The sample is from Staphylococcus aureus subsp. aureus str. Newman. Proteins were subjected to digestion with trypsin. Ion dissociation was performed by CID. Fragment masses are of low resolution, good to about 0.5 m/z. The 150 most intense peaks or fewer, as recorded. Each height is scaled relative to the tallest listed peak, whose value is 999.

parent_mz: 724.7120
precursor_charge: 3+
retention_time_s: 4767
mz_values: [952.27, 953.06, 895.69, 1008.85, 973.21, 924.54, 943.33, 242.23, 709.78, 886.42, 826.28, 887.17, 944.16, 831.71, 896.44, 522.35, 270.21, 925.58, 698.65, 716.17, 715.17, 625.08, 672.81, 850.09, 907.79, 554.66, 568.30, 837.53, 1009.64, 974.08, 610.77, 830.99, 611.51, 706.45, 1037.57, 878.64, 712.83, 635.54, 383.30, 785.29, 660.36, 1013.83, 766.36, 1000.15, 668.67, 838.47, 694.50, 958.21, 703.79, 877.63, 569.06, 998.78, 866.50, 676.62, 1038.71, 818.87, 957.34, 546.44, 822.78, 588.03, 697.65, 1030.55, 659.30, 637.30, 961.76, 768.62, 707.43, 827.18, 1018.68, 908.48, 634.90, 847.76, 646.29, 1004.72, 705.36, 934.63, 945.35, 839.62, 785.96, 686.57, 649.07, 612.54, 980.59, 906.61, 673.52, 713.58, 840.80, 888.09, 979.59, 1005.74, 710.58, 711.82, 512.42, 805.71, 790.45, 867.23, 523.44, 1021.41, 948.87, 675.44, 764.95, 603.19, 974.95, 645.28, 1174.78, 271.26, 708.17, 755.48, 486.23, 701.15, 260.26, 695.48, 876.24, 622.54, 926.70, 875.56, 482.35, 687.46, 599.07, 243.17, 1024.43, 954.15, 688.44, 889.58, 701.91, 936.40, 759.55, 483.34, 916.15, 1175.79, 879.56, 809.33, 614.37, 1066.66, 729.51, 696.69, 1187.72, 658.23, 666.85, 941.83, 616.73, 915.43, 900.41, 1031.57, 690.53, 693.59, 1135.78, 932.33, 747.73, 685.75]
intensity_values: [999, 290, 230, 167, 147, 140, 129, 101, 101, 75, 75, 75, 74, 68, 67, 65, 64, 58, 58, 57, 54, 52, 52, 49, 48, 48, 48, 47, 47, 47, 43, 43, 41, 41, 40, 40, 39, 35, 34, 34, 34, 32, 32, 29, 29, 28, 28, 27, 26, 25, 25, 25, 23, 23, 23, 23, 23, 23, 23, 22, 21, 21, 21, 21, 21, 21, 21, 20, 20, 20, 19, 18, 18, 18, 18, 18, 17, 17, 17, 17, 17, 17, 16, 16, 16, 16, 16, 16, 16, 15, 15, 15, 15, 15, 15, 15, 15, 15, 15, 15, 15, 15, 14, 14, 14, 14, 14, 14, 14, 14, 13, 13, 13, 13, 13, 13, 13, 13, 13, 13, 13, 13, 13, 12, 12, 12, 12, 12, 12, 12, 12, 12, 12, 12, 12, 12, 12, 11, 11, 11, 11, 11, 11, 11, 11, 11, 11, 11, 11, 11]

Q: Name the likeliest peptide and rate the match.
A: [Carbamidomethyl]-VLIENEKDHLSAEDVYLK
Chance of being right: 85%
Not ruled out: none

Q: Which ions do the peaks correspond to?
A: [(242.23, "a2 or y2-H2O"), (270.21, "b2"), (383.30, "b3"), (522.35, "y4"), (523.44, "y4 isotope"), (588.03, "y10++"), (637.30, "y5"), (709.78, "y12++"), (766.36, "y6"), (830.99, "y14++"), (837.53, "y7"), (838.47, "y7 isotope"), (895.69, "y15++"), (924.54, "y8"), (925.58, "y8 isotope"), (943.33, "y16-H2O++ or y16-NH3++"), (952.27, "y16++"), (1008.85, "y17++"), (1037.57, "y9"), (1038.71, "y9 isotope")]